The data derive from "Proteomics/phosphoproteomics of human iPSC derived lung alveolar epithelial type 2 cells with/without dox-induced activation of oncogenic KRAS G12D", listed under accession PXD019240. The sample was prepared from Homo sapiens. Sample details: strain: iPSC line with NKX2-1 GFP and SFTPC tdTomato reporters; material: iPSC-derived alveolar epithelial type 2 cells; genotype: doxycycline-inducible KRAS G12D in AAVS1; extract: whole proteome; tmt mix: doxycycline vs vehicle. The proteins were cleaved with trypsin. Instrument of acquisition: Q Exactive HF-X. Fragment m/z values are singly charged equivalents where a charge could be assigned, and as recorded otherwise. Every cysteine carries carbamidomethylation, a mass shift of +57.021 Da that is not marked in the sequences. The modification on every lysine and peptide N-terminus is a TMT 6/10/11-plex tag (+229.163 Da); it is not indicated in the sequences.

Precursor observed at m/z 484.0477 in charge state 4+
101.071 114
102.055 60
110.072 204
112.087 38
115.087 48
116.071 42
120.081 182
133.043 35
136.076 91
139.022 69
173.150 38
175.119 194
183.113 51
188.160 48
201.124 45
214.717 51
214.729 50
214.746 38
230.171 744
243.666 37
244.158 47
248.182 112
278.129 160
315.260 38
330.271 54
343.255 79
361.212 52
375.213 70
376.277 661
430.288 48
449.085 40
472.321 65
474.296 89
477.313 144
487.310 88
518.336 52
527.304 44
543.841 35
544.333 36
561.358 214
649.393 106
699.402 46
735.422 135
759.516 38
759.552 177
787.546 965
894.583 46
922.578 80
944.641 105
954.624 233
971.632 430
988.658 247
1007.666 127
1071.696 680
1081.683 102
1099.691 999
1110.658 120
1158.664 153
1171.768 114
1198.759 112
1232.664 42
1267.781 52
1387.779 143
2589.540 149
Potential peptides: {"LSKPSQVSSGQK": "99%"}
Mods: only the fixed ones
Error: +0.2 ppm
Matched intensity: 60%
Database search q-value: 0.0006
Protein match: Ribosome biogenesis protein BMS1 homolog (BMS1, Q14692)
Organism: Homo sapiens
Order taken from the database: P4-S5, G10-Q11
Fragment ions: 376.277: y1+ | 561.358: y3+ | 735.422: y5+ | 343.255: b1+ | 430.288: b2+ | 787.546: b3+ | 971.632: b5+ | 1099.691: b6+ | 1198.759: b7+ | 487.310: y2-NH3+ | 244.158: y2-NH3++ | 544.333: y3-NH3+ | 477.313: b5-H2O++ | 1081.683: b6-H2O+ | 1267.781: b8-H2O+ | 315.260: a1+ | 759.552: a3+ | 1071.696: a6+ | 101.071: Q immonium | 230.171: whole tag